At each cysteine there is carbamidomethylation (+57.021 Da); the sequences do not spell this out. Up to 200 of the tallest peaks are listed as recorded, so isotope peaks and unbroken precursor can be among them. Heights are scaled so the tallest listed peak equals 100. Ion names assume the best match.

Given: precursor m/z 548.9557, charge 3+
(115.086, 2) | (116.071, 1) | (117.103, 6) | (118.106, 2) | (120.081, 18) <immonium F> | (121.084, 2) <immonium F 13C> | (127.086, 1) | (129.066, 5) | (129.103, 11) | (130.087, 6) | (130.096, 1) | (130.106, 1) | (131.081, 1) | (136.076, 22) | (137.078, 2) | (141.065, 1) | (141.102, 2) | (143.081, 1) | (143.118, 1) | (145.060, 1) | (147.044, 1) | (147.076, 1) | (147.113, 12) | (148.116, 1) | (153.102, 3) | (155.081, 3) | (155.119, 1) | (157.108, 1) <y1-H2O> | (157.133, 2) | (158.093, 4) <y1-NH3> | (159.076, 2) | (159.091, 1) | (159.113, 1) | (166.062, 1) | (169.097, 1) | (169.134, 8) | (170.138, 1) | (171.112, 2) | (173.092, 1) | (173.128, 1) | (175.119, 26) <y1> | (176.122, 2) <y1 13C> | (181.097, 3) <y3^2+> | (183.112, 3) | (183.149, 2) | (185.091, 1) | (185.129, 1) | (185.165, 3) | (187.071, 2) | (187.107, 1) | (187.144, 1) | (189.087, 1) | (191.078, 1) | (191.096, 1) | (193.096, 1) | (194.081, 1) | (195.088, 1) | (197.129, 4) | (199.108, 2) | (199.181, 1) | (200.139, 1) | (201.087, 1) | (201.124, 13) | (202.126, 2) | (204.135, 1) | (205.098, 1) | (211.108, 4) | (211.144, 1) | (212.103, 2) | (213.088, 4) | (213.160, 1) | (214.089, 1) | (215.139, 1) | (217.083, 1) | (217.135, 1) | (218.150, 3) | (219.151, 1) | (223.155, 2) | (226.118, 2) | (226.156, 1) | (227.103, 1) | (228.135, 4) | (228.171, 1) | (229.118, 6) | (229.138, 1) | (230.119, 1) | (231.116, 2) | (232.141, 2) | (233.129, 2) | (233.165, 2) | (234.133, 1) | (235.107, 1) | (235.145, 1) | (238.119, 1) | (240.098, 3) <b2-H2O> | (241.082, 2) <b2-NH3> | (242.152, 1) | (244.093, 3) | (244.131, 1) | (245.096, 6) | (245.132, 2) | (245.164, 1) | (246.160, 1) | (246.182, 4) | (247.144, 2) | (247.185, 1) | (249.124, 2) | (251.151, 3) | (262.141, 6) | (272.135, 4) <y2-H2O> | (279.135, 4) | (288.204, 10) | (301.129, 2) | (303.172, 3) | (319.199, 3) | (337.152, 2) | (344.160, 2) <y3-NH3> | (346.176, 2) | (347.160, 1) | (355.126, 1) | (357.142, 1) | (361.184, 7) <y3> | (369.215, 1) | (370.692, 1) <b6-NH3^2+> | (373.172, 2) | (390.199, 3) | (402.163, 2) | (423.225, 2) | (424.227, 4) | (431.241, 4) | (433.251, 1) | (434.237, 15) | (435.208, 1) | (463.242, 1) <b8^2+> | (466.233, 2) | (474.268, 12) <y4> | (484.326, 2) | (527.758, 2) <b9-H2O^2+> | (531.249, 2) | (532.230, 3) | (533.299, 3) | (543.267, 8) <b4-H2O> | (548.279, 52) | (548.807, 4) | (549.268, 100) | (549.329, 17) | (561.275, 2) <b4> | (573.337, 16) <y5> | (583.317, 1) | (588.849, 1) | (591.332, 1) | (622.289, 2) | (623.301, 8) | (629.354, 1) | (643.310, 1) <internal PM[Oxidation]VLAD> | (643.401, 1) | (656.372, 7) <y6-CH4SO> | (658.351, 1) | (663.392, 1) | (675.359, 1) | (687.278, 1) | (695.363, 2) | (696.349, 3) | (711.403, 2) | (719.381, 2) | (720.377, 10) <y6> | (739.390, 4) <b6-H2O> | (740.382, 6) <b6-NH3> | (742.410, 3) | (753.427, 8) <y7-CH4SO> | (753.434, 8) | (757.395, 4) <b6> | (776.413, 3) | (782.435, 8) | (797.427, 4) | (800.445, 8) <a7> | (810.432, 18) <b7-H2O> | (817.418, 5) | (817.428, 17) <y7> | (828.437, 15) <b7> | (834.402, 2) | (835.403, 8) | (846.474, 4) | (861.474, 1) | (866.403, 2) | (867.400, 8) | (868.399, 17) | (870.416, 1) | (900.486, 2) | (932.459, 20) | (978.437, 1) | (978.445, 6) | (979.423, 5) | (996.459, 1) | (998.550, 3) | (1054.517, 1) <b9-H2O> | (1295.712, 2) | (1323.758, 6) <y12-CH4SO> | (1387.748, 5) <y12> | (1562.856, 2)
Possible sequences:
1) EQFRPVAPM[Oxidation]VLADR (99%)
Mods: oxidation on M9
Calculated mass: 1643.8454 Da
Error: -0.1 ppm
Explained intensity: 27%
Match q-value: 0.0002
Species: Streptomyces rimosus
Residues the ladder does not order: E1-Q2, F3-R4, P5-V6, A12-D13

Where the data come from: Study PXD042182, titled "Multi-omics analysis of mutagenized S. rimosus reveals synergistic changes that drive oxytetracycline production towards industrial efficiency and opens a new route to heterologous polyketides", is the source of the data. Biological source: Streptomyces rimosus subsp. rimosus. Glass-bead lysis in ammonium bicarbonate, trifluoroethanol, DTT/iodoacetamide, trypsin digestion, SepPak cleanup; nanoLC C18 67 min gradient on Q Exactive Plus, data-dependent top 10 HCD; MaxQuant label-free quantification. Conditions of this sample: material: cells. Proteins were subjected to digestion with trypsin. The peak lists were processed by MaxQuant, which moves fragments of known charge to their 1+ m/z.